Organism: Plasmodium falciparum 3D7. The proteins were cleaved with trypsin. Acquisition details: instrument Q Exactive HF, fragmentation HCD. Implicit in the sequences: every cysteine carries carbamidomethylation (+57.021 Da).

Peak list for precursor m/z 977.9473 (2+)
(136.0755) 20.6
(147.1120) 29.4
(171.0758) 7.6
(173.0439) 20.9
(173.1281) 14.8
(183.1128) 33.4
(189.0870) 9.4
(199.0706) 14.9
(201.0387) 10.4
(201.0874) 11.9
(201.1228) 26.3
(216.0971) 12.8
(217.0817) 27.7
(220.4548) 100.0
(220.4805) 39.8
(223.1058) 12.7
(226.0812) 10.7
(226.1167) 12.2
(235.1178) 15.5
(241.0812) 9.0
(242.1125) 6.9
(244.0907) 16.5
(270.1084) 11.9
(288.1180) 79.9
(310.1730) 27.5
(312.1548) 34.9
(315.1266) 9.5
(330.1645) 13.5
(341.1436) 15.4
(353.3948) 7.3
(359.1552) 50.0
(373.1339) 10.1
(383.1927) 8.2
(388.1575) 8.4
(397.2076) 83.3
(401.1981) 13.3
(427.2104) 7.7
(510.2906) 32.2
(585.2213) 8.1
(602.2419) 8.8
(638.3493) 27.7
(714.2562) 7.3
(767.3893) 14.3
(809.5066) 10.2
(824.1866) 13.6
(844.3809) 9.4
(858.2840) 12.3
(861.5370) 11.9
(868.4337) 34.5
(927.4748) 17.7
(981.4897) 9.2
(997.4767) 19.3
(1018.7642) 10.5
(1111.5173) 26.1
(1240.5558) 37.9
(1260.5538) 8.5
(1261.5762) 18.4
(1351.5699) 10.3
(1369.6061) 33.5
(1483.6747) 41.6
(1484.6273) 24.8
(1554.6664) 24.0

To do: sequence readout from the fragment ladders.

The precursor's neutral mass is 1953.880 Da, given m/z 977.9473 and charge 2+.

We read the y series from the C-terminus, starting from water plus a proton (19.018):
y1 147.1120: +128.0942 = K
y2 310.1730: +163.0610 = Y
y3 397.2076: +87.0346 = S
y4 510.2906: +113.0830 = L/I
y5 638.3493: +128.0587 = Q
y6 767.3893: +129.0400 = E
y7 868.4337: +101.0444 = T
y8 997.4767: +129.0430 = E
y9 1111.5173: +114.0406 = N
y10 1240.5558: +129.0385 = E
y11 1369.6061: +129.0503 = E
y13 1554.6664: +185.0603 = perhaps A + N, or G + Q (order unknown)
Spacing between the final y ion and MH+: 400.22 = a gap (residues unknown)

b ions, from the N-terminus, starting at a proton (1.007):
b2 201.1228: +200.1155 = perhaps L/I + S, or T + V (order unknown)
b3 330.1645: +129.0417 = E
b4 401.1981: +71.0336 = A
b? 844.3809: +443.1828 = a gap (residues unknown)

So far the sequence reads <200.1155>EA<185.0603>EENETEQLSYK, with masses in place of the unread parts. L is written for L/I.

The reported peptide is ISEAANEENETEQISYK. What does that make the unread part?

IS accounts for the 200.1155 gap (calc. 200.116).
AN accounts for the 185.0603 gap (calc. 185.080).
Its calculated mass is 1953.880 Da, and the precursor gives 1953.880.

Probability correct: 0.99
Peak assignments:
- y1, 147.1120
- y2, 310.1730
- y3, 397.2076
- y4, 510.2906
- y5, 638.3493
- y6, 767.3893
- y7, 868.4337
- y8, 997.4767
- y9, 1111.5173
- y10, 1240.5558
- y11, 1369.6061
- y12, 1483.6747
- y13, 1554.6664
- b2, 201.1228
- b3, 330.1645
- b4, 401.1981
- b8, 844.3809
- y11-H2O, 1351.5699
- b2-H2O, 183.1128
- b3-H2O, 312.1548
- b4-H2O, 383.1927
- a2, 173.1281
- int SE-CO, 189.0870
- int SE-H2O, 199.0706
- int EA, 201.0874
- int NE-CO, 216.0971
- int SE, 217.0817
- int NE-H2O, 226.0812
- int NE, 244.0907
- int SEA-H2O, 270.1084
- int SEA, 288.1180
- int ANE, 315.1266
- int TEQ-H2O, 341.1436
- int TEQ, 359.1552
- int NEE, 373.1339
- imm(Y), 136.0755